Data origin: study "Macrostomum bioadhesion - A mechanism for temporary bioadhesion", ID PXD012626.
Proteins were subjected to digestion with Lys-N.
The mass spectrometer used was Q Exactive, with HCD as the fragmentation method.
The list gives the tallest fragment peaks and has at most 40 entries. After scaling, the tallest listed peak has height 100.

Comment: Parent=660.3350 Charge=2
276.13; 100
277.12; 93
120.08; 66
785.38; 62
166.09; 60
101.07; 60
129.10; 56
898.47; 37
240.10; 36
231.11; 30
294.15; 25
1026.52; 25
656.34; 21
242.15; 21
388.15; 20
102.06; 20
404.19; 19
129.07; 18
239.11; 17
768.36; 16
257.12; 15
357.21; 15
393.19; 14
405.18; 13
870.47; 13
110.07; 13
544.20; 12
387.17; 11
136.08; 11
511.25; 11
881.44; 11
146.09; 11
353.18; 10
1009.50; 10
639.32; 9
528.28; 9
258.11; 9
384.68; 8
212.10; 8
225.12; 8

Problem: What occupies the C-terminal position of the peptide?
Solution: Phenylalanine (F)

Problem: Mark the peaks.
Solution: y1 +F 166.09 | y2 +Q 294.15 | b3 +KLD 357.21 | b5 +GN 528.28 | b6 +Q 656.34 | b7 +E 785.38 | b7^2+ 393.19 | b8 +L 898.47 | b9 +Q 1026.52 | y2-H2O 276.13 | y2-NH3 277.12 | y3-H2O 404.19 | y3-NH3 405.18 | b5-NH3 511.25 | b6-NH3 639.32 | b7-NH3 768.36 | b7-NH3^2+ 384.68 | b8-NH3 881.44 | b9-NH3 1009.50 | a8 870.47 | int QE-H2O 240.10 | int LQ 242.15 | int QQ 257.12 | int QE 258.11 | immonium Q 101.07 | immonium E 102.06 | immonium F 120.08

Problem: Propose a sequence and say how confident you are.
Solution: KLDGNQELQQF
Reliability: 99%